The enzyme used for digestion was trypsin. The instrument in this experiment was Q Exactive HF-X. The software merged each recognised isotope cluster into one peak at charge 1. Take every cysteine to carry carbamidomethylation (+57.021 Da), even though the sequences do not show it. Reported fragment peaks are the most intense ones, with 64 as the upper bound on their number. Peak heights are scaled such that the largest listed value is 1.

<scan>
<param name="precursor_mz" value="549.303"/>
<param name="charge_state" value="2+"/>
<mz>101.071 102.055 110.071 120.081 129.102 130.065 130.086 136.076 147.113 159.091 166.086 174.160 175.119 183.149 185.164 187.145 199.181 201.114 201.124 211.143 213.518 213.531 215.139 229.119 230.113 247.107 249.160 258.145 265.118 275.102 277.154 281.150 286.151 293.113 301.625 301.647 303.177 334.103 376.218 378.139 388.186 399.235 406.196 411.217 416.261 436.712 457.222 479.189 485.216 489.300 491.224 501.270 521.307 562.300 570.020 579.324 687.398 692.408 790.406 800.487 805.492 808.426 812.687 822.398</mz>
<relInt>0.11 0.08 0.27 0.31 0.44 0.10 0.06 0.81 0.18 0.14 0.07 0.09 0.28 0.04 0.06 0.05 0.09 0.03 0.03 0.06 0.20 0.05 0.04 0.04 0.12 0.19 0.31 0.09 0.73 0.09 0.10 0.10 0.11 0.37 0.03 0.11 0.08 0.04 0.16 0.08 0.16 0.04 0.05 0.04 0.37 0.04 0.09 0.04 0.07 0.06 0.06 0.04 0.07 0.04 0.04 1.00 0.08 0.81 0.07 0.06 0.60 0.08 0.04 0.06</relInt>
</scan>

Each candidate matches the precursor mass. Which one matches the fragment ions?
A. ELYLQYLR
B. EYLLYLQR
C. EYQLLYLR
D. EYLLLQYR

B; EYLLYLQR.

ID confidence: 0.99
Assignments:
| m/z | ion |
|---|---|
| 101.071 | immonium Q |
| 102.055 | a1 |
| 136.076 | immonium Y |
| 175.119 | y1 |
| 249.160 | YL-CO internal |
| 265.118 | a2 |
| 275.102 | b2-H2O |
| 277.154 | YL internal |
| 286.151 | y2-NH3 |
| 293.113 | b2 |
| 303.177 | y2 |
| 388.186 | b3-H2O |
| 399.235 | y3-NH3 |
| 406.196 | b3 |
| 416.261 | y3 |
| 501.270 | b4-H2O |
| 562.300 | y4-NH3 |
| 579.324 | y4 |
| 692.408 | y5 |
| 805.492 | y6 |